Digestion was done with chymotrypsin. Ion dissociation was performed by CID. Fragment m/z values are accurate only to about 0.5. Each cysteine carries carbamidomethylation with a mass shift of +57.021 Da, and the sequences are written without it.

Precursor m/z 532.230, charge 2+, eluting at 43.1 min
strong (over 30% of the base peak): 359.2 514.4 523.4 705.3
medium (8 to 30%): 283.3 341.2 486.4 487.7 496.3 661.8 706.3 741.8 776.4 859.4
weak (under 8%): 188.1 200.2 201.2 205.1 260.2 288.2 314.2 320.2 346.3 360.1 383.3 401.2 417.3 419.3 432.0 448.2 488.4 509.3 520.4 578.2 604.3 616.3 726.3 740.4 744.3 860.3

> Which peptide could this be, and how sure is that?
VTGTPCQDW (high)

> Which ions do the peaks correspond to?
y5 705.3
prec-H2O++ 523.4
b4 359.2
y5 isotope 706.3
b8 859.4
b4-H2O 341.2
y2 320.2
b7 744.3
b6 616.3
b4 isotope 360.1
y3 448.2
b8 isotope 860.3
y1 205.1
b7-H2O 726.3
b2 201.2